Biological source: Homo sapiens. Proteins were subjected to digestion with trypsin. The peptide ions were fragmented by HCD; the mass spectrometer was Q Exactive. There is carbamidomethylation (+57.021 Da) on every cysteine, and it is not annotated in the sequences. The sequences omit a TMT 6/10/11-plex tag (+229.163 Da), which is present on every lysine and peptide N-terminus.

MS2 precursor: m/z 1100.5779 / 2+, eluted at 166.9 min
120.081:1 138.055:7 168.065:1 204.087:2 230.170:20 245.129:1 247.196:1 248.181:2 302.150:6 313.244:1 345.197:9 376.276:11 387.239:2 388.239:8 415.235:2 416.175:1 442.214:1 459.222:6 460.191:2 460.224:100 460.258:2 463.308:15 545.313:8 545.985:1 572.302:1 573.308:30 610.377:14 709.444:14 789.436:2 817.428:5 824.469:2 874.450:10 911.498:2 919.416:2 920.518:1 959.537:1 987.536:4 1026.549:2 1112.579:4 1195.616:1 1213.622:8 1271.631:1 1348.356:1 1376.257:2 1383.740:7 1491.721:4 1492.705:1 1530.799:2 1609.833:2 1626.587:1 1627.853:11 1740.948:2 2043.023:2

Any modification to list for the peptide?
Nope.

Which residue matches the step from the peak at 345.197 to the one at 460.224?
Here the gap is 115.027, a match for aspartate (D) with its residue mass of 115.027.

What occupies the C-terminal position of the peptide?
Lysine, symbol K.

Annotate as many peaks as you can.
376.276 → y1
463.308 → y2
610.377 → y3
709.444 → y4
824.469 → y5
911.498 → y6
1112.579 → y8
1213.622 → y9
1383.740 → y11
1530.799 → y12
1627.853 → y13
1740.948 → y14
345.197 → b1
460.224 → b2
573.308 → b3
817.428 → b5
874.450 → b6
987.536 → b7
1491.721 → b12
1195.616 → y9-H2O
1609.833 → y13-H2O
442.214 → b2-H2O
545.313 → a3
789.436 → a5
959.537 → a7
245.129 → PF internal
302.150 → PFG internal
415.235 → IPFG internal
416.175 → NSDV internal
120.081 → imm. F
230.170 → tag ion

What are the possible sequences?
DDIPFGITSNSDVFSK (confident)

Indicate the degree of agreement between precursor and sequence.
Theoretical m/z = 1100.5805, thus error = -2.4 ppm.

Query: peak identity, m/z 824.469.
The identity of the m/z 824.469 peak is y5: the last 5 residues (DVFSK), charge 1+.

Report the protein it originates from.
Protein disulfide-isomerase (P4HB, P07237), residues 180 to 195.